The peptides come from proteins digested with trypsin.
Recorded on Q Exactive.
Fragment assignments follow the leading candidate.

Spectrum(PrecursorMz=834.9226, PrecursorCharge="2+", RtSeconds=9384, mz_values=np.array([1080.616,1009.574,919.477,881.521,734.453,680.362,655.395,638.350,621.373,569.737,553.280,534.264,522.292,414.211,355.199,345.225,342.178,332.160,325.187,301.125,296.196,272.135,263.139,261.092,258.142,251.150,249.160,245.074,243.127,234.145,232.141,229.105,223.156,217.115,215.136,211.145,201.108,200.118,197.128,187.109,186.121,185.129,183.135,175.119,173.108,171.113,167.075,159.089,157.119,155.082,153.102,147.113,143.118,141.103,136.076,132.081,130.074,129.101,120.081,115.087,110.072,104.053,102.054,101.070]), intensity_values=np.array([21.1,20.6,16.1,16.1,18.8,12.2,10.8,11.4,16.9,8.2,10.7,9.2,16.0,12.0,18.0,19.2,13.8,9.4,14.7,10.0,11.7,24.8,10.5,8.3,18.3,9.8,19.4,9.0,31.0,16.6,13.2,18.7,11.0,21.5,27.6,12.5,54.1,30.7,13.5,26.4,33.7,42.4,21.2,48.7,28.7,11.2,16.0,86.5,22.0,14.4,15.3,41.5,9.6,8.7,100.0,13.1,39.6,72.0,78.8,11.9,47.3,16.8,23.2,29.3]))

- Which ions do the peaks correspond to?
  y1 (175.12), y2 (232.14), y3 (345.23), y5 (621.37), y6 (734.45), y7 (881.52), y8 (1009.57), y9 (1080.62), Imm-Q (101.07), Imm-E (102.05), Imm-F (120.08), Imm-Y (136.08), Imm-W (159.09)

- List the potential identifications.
  WGTDEAQFIYILGR (almost certain, 99%)

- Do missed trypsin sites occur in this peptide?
  None present.

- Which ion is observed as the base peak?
  The peak at m/z 136.076 is the ion Imm-Y, which here means the immonium ion of tyrosine.